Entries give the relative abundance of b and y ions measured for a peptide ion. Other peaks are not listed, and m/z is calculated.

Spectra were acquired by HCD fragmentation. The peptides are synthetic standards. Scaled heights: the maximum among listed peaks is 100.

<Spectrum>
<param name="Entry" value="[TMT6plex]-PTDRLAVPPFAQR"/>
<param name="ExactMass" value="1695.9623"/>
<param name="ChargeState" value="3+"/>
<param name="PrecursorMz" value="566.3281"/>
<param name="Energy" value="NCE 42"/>
<MZ>175.119 303.178 309.672 350.203 358.198 374.215 406.745 428.271 442.264 491.798 521.283 540.324 543.298 577.843 588.851 618.336 635.357 662.385 697.903 715.389 812.483 814.457 883.520 885.494 982.588 998.578</MZ>
<height>95 6 17 49 28 12 11 41 45 100 16 32 37 40 21 56 5 23 8 98 2 15 7 15 8 13</height>
<label>"y1" "y2" "y5²⁺" "b4²⁺" "y6²⁺" "y3" "b5²⁺" "b2" "b6²⁺" "b7²⁺" "y4" "b8²⁺" "b3" "y10²⁺" "b9²⁺" "y5" "y11²⁺" "b10²⁺" "b11²⁺" "y6" "b5" "y7" "b6" "y8" "b7" "y9"</label>
</Spectrum>

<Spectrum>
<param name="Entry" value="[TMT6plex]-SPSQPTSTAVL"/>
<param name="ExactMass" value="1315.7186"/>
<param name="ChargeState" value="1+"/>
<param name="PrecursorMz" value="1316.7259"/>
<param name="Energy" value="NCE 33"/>
<MZ>317.202 414.255 501.287 629.346 688.388 726.398 816.446 827.446 914.478 1000.531 1015.526 1086.563 1185.631</MZ>
<height>41 2 22 100 18 2 3 18 21 13 27 40 38</height>
<label>"b1" "b2" "b3" "b4" "y7" "b5" "y8" "b6" "b7" "y10" "b8" "b9" "b10"</label>
</Spectrum>

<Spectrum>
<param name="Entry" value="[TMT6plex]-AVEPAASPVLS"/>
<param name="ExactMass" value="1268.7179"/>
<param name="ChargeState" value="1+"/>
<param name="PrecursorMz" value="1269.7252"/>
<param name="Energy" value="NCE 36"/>
<MZ>219.134 301.207 400.276 415.255 529.318 626.371 697.408 741.414 768.445 855.477 952.530 1051.599</MZ>
<height>3 1 54 6 100 17 44 3 30 25 2 5</height>
<label>"y2" "b1" "b2" "y4" "b3" "b4" "b5" "y8" "b6" "b7" "b8" "b9"</label>
</Spectrum>

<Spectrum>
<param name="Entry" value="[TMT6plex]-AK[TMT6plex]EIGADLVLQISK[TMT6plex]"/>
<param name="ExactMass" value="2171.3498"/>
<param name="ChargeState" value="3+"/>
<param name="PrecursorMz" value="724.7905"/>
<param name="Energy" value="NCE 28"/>
<MZ>232.158 352.729 376.276 394.258 409.271 450.800 458.805 463.308 479.310 514.829 572.342 576.392 628.884 678.419 704.450 734.961 798.990 817.534 855.532 899.048 916.603 1029.687 1256.761 1355.830 1468.914</MZ>
<height>1 4 21 5 6 7 1 68 2 3 49 40 43 100 37 64 50 24 24 6 4 4 2 3 1</height>
<label>"y2²⁺" "y4²⁺" "y1" "b3²⁺" "y5²⁺" "b4²⁺" "y6²⁺" "y2" "b5²⁺" "b6²⁺" "b7²⁺" "y3" "b8²⁺" "b9²⁺" "y4" "b10²⁺" "b11²⁺" "y5" "b12²⁺" "b13²⁺" "y6" "y7" "b8" "b9" "b10"</label>
</Spectrum>

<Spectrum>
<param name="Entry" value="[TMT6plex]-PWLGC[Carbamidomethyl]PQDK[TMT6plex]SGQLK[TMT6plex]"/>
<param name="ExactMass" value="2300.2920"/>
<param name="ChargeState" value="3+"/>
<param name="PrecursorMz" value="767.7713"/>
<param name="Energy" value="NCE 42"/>
<MZ>327.223 376.276 489.360 513.302 559.869 617.418 626.386 674.440 681.411 683.408 729.938 761.472 814.437 838.464 843.438 895.006 1118.730 1183.577 1233.757</MZ>
<height>11 96 36 100 47 9 43 25 5 38 17 33 5 8 33 5 9 13 4</height>
<label>"b1" "y1" "y2" "b2" "y6²⁺" "y3" "b3" "y4" "y8²⁺" "b4" "y9²⁺" "y5" "b10²⁺" "y11²⁺" "b5" "y12²⁺" "y6" "b8" "y7"</label>
</Spectrum>

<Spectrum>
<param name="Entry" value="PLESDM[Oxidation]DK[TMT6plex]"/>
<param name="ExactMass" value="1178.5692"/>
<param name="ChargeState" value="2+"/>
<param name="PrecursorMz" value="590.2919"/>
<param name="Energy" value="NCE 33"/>
<MZ>211.144 340.187 376.276 377.186 420.702 427.219 485.223 491.303 541.766 542.246 638.338 753.365 804.308 840.397 969.440 1082.524</MZ>
<height>100 65 54 5 11 14 9 40 12 31 41 21 8 76 68 15</height>
<label>"b2" "b3" "y1" "y4²⁺" "y5²⁺" "b4" "y6²⁺" "y2" "y7²⁺" "b5" "y3" "y4" "b7" "y5" "y6" "y7"</label>
</Spectrum>

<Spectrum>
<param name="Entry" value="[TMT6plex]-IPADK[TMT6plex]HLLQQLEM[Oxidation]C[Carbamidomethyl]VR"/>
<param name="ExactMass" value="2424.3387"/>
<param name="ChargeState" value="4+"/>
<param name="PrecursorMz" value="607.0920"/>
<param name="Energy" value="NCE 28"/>
<MZ>175.119 274.187 343.254 355.652 374.234 411.929 412.194 434.218 449.624 476.223 492.318 534.996 540.252 560.848 572.691 581.253 596.794 600.666 615.705 617.390 626.371 653.336 664.717 673.932 695.038 710.296 718.060 737.961 751.083 801.990 823.380 951.439 1079.497 1192.581</MZ>
<height>9 2 11 3 58 71 6 6 67 5 100 91 8 58 44 12 6 29 20 33 21 3 3 32 3 27 2 12 2 6 18 12 11 3</height>
<label>"y1" "y2" "b1" "y5²⁺" "b6³⁺" "b7³⁺" "y6²⁺" "y3" "b8³⁺" "y7²⁺" "b5²⁺" "b10³⁺" "y8²⁺" "b6²⁺" "b11³⁺" "y4" "y9²⁺" "y12³⁺" "b12³⁺" "b7²⁺" "b4" "y10²⁺" "b13³⁺" "b8²⁺" "y15³⁺" "y5" "b14³⁺" "b9²⁺" "b15³⁺" "b10²⁺" "y6" "y7" "y8" "y9"</label>
</Spectrum>

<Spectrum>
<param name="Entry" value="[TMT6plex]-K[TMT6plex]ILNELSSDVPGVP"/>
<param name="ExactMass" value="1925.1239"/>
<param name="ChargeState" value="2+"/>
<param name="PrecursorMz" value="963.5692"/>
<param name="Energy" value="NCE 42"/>
<MZ>116.071 215.139 272.160 369.213 587.428 628.903 672.419 700.512 729.932 779.466 813.596 927.639 1056.682 1169.766 1256.798 1458.857</MZ>
<height>9 5 1 5 33 25 5 14 100 3 10 11 14 6 2 16</height>
<label>"y1" "y2" "y3" "y4" "b1" "b7²⁺" "b8²⁺" "b2" "b9²⁺" "b10²⁺" "b3" "b4" "b5" "b6" "b7" "b9"</label>
</Spectrum>